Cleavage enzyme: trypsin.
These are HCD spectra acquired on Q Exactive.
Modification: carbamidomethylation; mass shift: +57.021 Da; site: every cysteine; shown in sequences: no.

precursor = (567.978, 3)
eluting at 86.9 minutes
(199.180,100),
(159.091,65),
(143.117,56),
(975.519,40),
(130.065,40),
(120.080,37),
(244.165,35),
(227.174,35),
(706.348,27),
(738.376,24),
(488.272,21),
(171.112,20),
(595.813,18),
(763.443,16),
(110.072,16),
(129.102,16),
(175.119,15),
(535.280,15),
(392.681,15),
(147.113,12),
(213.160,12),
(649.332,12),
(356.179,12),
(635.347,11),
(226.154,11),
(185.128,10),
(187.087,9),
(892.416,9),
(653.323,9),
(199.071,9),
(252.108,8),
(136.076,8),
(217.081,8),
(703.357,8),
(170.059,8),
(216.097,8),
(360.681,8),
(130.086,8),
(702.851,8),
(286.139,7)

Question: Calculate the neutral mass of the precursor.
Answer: 1700.912 Da, found by subtracting 1.00728 from the m/z and multiplying the difference by 3.

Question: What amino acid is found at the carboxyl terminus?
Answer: Arginine [R].

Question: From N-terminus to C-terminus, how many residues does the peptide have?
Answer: A total of 15 residues.

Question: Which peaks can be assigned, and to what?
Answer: 120.080 [imm(F)] | 143.117 [internal AV-CO] | 171.112 [internal AV] | 175.119 [y1] | 185.128 [internal IA] | 199.071 [internal DT-H2O] | 199.180 [a2] | 216.097 [internal TN] | 217.081 [internal DT] | 227.174 [b2] | 286.139 [internal AVD] | 488.272 [y8^2] | 595.813 [y10^2] | 635.347 [y5] | 653.323 [y11^2] | 702.851 [y12^2] | 703.357 [y12^2 iso1] | 738.376 [y13^2] | 763.443 [y6] | 975.519 [y8]

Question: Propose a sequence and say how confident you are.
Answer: IIAVDTNPDKFELAR - almost certain

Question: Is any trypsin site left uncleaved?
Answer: 1 missed: after K10.

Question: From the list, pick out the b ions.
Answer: b2.